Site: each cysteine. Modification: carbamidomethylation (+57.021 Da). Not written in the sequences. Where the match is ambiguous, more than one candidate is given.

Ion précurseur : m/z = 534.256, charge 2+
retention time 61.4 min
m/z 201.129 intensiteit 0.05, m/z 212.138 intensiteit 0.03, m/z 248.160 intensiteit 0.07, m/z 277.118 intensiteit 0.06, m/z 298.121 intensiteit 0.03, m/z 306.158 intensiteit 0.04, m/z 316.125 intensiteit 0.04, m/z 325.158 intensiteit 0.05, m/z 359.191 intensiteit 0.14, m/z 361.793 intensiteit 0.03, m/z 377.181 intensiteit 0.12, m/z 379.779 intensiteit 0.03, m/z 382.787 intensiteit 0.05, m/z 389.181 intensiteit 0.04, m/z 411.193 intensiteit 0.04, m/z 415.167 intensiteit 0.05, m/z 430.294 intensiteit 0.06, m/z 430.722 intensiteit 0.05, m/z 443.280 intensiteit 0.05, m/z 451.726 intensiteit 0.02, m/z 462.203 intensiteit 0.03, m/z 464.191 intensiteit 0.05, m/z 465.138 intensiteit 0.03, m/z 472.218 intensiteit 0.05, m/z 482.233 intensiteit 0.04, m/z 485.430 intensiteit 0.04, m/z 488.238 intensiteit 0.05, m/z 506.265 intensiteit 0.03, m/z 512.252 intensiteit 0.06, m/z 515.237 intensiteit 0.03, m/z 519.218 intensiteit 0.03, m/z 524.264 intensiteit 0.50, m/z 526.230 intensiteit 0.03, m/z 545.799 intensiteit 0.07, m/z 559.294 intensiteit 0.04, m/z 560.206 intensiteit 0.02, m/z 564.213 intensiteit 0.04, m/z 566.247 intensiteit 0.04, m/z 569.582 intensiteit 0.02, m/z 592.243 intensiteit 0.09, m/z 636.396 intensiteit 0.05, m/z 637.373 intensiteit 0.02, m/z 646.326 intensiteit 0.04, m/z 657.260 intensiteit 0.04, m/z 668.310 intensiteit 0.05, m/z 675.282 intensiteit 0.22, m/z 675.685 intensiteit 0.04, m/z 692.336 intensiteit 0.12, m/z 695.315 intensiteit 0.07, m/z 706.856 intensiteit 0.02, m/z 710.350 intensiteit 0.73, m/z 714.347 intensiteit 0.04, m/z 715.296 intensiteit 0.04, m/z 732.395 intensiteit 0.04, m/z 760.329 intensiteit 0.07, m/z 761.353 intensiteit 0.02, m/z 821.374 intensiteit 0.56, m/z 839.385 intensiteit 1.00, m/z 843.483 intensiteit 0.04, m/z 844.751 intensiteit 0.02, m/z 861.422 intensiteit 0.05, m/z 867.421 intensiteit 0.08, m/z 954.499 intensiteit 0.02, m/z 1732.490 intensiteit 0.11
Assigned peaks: y2+ +TK = 248.160, y4+ +FE = 524.264, y5+ +W = 710.350, y6+ +E = 839.385, y3-H2O+ = 359.191, y4-H2O+ = 506.265, y5-H2O+ = 692.336, y6-H2O+ = 821.374, y6-H2O++ = 411.193, b4-H2O+ = 526.230, internal FE = 277.118, internal EWFE = 592.243
ID: DLEWFETK
How sure: 98%
Molecular formula: C50H70N10O16
Monoisotopic mass: 1066.4971 Da
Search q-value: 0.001
Precursor neutral mass: 1066.497 Da

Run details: Digestion of the proteins employed trypsin. Mass spectrometer: timsTOF Pro.